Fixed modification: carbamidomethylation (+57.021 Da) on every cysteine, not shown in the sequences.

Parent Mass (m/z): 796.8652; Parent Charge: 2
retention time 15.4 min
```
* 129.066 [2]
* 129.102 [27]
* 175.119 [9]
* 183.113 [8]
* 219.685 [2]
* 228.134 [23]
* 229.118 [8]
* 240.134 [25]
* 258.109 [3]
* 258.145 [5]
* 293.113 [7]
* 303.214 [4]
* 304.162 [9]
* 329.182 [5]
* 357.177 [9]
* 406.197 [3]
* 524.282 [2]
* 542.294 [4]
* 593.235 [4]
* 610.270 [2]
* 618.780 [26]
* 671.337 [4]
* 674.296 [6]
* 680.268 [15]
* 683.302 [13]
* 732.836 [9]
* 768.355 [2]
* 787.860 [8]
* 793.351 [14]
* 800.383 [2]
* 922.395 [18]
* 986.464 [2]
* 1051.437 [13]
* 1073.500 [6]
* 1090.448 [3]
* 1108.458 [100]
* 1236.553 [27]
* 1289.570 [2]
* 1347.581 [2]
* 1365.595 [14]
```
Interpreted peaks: y1 +R at 175.119, y2 +E at 304.162, y4 +CE at 593.235, y5 +S at 680.268, y6 +L at 793.351, y7 +E at 922.395, y8 +E at 1051.437, y9 +G at 1108.458, y10 +K at 1236.553, y10^2 at 618.780, y11 +E at 1365.595, y11^2 at 683.302, y12^2 +V at 732.836, y13^2 +A at 768.355, b2 +GA at 129.066, b3 +V at 228.134, b4 +E at 357.177, b6 +KG at 542.294, b7 +E at 671.337, b8 +E at 800.383, b12 at 1289.570, y9-H2O at 1090.448, y10-NH3^2 at 610.270, y11-H2O at 1347.581, y11-H2O^2 at 674.296, b6-H2O at 524.282, a4 at 329.182, prec-H2O^2 at 787.860, VE internal at 229.118, EK-H2O internal at 240.134, EK internal at 258.145
Interpretation: GAVEKGEELSCEER (confident, 99%)
Modifications: only the fixed ones
Chemical formula: C63H105N19O27S
Matched intensity: 86%
Bond coverage: 12 of 13
Protein match: 14-3-3 protein sigma (SFN, P31947)
Species: Homo sapiens
Precursor neutral mass: 1591.716 Da
Residues whose order the peaks leave open: C11-E12

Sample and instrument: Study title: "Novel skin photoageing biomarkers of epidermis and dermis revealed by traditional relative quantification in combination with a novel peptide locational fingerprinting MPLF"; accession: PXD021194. In terms of species, the sample is from Homo sapiens. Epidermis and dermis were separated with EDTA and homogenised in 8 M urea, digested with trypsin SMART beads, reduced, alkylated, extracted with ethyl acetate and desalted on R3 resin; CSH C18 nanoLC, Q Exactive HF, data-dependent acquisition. Digestion enzyme: trypsin.